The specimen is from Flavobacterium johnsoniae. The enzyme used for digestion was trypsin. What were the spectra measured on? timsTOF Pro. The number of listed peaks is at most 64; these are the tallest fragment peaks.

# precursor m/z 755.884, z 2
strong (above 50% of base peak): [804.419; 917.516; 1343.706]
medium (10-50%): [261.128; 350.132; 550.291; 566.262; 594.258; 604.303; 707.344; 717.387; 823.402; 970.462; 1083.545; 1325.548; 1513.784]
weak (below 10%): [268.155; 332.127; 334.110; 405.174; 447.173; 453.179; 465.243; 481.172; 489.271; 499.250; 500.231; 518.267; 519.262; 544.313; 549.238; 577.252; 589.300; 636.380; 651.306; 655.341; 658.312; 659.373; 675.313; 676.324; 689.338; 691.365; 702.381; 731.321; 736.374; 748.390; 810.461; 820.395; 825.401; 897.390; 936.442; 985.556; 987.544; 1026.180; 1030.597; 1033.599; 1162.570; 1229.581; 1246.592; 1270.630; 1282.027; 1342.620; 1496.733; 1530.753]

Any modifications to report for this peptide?
No modifications to list.

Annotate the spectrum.
m/z 489.271: y4
m/z 604.303: y5 +D
m/z 717.387: y6 +L
m/z 804.419: y7 +S
m/z 917.516: y8 +L
m/z 1030.597: y9 +I
m/z 350.132: b3 +FSD
m/z 481.172: b4 +M
m/z 594.258: b5 +I
m/z 707.344: b6 +L
m/z 332.127: b3-H2O
m/z 689.338: b6-H2O
m/z 453.179: a4
m/z 566.262: a5

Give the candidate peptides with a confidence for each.
- FSDMILSLDSLNR	99%